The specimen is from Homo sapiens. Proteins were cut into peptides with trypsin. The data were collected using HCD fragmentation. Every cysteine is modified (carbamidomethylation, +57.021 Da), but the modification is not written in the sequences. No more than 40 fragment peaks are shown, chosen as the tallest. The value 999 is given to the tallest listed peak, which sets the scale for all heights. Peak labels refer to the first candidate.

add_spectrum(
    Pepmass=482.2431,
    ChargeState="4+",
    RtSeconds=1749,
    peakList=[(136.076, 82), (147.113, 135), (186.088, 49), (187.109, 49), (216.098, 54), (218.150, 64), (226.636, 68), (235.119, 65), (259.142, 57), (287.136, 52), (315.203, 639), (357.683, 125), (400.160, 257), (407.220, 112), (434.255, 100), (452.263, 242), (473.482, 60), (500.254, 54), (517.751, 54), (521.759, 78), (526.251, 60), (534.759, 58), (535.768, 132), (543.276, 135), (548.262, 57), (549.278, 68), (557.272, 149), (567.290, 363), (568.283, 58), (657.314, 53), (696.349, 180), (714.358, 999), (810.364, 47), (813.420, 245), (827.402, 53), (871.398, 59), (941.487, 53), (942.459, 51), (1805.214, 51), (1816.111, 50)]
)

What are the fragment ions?
* 147.113 = y1 +K
* 218.150 = y2 +A
* 315.203 = y3 +P
* 452.263 = y4 +H
* 226.636 = y4++
* 567.290 = y5 +D
* 714.358 = y6 +F
* 357.683 = y6++
* 813.420 = y7 +V
* 407.220 = y7++
* 941.487 = y9 +GA
* 827.402 = b7
* 521.759 = b10++ +TGG
* 557.272 = b11++ +A
* 434.255 = y4-H2O
* 549.278 = y5-H2O
* 696.349 = y6-H2O
* 548.262 = b11-H2O++
* 186.088 = int GGA
* 216.098 = int TGG
* 235.119 = int HP
* 287.136 = int TGGA
* 400.160 = int FDH

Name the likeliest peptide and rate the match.
(+43.01)-KRGPSEETGGAVFDHPAK (almost certain, 99%)

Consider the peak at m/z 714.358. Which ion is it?
You are looking at y6 at m/z 714.358, which corresponds to the last 6 residues (FDHPAK), charge 1+.

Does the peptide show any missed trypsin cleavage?
2, C-terminal to K1 and R2.

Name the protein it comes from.
Cyclin-T1 (CCNT1, O60563), residues 573 to 590.